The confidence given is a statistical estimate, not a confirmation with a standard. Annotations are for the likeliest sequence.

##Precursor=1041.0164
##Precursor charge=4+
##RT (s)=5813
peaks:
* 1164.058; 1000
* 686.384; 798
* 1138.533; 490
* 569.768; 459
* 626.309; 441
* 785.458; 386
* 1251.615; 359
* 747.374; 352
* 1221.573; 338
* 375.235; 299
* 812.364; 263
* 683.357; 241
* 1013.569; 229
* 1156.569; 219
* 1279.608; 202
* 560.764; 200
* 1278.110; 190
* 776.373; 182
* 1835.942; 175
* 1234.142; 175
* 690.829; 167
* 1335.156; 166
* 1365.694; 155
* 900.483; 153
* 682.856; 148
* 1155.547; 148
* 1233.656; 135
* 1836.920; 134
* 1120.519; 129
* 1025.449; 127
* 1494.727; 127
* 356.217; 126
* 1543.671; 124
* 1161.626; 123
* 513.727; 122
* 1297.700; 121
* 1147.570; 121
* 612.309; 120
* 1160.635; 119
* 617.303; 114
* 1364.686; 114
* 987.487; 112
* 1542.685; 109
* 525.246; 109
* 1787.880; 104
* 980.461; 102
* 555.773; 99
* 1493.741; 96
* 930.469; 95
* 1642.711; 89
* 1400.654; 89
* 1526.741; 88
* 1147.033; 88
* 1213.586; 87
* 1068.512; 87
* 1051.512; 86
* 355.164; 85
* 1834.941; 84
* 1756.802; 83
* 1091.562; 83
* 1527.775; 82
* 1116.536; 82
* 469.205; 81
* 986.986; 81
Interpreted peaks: y3 +LSR 375.24 | y6 +PVD 686.38 | y7 +V 785.46 | y8 +D 900.48 | y9 +L 1013.57 | y10 +F 1160.64 | y11 +H 1297.70 | y13 +ND 1526.74 | y15 +NF 1787.88 | y17++ +NA 986.99 | y20++ +PEQ 1164.06 | y20+++ 776.37 | y21++ +D 1221.57 | y22++ +L 1278.11 | b9 812.36 | b11 +PA 980.46 | b13 +SA 1138.53 | b13++ 569.77 | b14 +L 1251.62 | b14++ 626.31 | b15 +L 1364.69 | b15++ 682.86 | b16 +E 1493.74 | b16++ 747.37 | b19 +LLD 1834.94 | b12-H2O++ 525.25 | b13-H2O 1120.52 | b13-H2O++ 560.76 | b14-H2O++ 617.30 | PEQ internal 355.16 | LLE internal 356.22 | PEQN internal 469.21 | b15++ isotope 683.36 | y17++ isotope 987.49 | b15 isotope 1365.69 | b19 isotope 1835.94
Interpretation: IGGAGFHGDPASALLELLDPEQNANFNDHFLDVPVDLSR [99%]
Mods: none
Chemical formula: C185H278N50O60
Calculated monoisotopic mass: 4160.0239 Da
Precursor mass error: +3.0 ppm
Matched intensity: 72%
Neutral mass: 4160.036 Da

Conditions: Proteolysis: trypsin. The method of fragmentation was HCD.